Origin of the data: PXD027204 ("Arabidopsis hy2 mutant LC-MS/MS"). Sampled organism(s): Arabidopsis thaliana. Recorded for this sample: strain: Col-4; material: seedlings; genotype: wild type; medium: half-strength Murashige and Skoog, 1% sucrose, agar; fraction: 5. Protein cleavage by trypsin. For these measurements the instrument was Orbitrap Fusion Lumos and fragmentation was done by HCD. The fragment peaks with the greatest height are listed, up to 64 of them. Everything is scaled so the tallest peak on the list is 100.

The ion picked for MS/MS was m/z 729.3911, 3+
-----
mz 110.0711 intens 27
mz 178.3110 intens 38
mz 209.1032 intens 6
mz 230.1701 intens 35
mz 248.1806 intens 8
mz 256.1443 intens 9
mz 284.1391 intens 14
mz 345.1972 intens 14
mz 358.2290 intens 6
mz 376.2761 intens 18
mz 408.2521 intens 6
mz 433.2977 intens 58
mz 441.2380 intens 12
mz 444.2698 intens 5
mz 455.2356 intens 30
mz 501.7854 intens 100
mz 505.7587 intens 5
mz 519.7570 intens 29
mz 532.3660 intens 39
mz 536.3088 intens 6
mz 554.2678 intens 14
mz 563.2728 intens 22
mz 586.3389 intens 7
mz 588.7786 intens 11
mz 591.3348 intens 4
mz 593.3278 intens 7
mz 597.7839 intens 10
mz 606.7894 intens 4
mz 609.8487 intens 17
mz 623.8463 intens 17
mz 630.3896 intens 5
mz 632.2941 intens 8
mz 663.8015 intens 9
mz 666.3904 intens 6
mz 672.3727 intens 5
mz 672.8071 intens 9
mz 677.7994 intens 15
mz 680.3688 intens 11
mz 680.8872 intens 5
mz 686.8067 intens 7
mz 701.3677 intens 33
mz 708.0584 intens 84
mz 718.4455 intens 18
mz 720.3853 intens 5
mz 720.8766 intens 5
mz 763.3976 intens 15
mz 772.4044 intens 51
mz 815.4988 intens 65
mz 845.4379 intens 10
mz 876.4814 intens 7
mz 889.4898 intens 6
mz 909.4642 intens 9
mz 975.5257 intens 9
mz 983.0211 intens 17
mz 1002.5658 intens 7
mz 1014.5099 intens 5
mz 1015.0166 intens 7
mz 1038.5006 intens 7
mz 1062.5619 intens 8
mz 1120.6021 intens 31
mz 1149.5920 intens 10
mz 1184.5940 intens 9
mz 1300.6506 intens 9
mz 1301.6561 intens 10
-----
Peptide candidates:
1. [TMT6plex]-DANK[TMT6plex]DPFLM[Oxidation]SGC[Carbamidomethyl]K[TMT6plex] [confident, 99%]
Modifications: a TMT 6/10/11-plex tag on the N-terminus, a TMT 6/10/11-plex tag on K4, oxidation on M9, carbamidomethylation on C12 and a TMT 6/10/11-plex tag on K13
Precursor mass error: +1.6 ppm
Share of listed intensity explained: 33%
Backbone bonds with an ion: 8 of 12
Observed mass: 2185.151 Da
Order not fixed by the main ion series: A2-K4, P6-F7, L8-M9
Peak identities:
mz,ion
230.1701,tag ion
345.1972,b1
376.2761,y1
444.2698,b4++
501.7854,b5++
536.3088,y2
593.3278,y3
623.8463,b7++
680.3688,y4
708.0584,precursor-CH4SO+++
763.3976,y5-CH4SO
876.4814,y6-CH4SO
1002.5658,b5
1120.6021,y8-CH4SO
1184.5940,y8
Looks chimeric with: [TMT6plex]-QLDDAHESSC[Carbamidomethyl]PWVGK[TMT6plex]/3 at m/z 729.70, with y2 433.2977, y3 532.3660, b3 586.3389, b4 701.3677, y4 718.4455, b5 772.4044, y5 815.4988, b6 909.4642, y6 975.5257, b7 1038.5006, y7 1062.5619, y8 1149.5920